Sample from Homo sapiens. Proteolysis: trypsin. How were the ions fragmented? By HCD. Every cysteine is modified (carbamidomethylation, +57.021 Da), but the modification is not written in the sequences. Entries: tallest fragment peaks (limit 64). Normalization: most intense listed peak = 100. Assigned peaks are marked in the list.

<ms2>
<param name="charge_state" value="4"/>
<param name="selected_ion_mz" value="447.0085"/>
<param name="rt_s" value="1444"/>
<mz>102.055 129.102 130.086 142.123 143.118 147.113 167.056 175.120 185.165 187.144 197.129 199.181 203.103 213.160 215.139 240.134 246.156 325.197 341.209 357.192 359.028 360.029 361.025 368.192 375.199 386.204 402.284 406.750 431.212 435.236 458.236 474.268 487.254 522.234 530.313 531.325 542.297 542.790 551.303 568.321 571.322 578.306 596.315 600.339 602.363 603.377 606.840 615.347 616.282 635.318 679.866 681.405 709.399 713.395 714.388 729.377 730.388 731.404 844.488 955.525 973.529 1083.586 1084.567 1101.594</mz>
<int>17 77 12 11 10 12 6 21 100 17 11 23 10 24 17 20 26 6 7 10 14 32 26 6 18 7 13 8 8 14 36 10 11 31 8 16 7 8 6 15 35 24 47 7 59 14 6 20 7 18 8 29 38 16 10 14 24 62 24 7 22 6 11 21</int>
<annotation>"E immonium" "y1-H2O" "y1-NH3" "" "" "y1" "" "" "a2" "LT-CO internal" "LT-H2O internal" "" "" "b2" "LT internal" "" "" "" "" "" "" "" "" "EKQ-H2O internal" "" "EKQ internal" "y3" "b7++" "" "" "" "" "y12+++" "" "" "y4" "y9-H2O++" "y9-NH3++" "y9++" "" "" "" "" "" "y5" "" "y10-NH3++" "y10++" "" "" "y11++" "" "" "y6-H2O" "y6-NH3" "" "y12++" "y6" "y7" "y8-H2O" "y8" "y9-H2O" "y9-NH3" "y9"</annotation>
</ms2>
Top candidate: VILTEKQELEAERVK [very high]
Monoisotopic mass: 1784.0044 Da
Observed mass: 1784.005 Da
Order not shown by the fragments: V1-I2, R13-V14